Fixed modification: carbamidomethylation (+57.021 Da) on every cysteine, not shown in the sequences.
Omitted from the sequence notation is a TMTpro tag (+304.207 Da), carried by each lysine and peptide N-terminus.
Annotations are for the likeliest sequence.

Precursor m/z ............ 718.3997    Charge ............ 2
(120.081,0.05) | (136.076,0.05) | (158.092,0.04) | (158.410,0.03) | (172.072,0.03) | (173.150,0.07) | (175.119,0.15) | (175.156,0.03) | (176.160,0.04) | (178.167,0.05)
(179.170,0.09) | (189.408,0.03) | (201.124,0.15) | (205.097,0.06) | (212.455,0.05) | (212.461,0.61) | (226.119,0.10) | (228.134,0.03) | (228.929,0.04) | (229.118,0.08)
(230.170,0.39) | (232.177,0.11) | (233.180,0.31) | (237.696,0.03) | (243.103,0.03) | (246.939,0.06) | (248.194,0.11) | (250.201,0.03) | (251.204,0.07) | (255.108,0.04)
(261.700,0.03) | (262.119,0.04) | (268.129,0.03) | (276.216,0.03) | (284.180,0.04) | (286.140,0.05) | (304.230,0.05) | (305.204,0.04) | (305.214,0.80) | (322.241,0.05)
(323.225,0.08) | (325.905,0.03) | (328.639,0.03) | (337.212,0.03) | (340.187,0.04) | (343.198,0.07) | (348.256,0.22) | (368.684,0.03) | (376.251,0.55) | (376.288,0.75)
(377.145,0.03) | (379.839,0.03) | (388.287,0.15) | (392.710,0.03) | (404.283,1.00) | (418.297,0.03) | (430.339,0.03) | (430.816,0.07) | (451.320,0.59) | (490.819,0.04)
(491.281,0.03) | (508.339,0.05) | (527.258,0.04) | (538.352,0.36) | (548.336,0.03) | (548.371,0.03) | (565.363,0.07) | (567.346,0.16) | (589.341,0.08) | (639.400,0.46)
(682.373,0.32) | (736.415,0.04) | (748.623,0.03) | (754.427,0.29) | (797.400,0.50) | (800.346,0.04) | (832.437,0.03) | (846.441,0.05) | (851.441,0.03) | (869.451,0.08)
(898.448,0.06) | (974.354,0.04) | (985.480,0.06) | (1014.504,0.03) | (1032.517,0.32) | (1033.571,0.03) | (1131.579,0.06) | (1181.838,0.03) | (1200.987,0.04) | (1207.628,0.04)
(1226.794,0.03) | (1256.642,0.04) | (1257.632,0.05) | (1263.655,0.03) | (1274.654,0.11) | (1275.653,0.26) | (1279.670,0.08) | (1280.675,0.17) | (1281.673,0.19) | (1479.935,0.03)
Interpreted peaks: imm. Y = 136.076, whole tag = 305.214, a1 = 376.288, b1 = 404.283, y1 = 451.320, y2 = 538.352, b2 = 567.346, y3 = 639.400, b3 = 682.373, y4-H2O = 736.415, y4 = 754.427, b4 = 797.400, y5-H2O = 851.441, y5 = 869.451, b5 = 898.448, b6 = 985.480, y6-H2O = 1014.504, y6 = 1032.517
Leading candidate: VYDDTSK
Posterior probability: 99%
Chemical formula: C51[13C]14H104N10[15N]4O21 | Monoisotopic mass: 1434.7852 Da | Precursor error: -0.2 ppm | Explained intensity: 48% | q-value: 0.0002 | Stretches of unproven order: none

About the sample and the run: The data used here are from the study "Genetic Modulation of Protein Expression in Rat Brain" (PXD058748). Sample from Rattus norvegicus. Sample conditions: material: whole brain. Proteins were digested with trypsin. For these measurements the instrument was Orbitrap Fusion and fragmentation was done by HCD.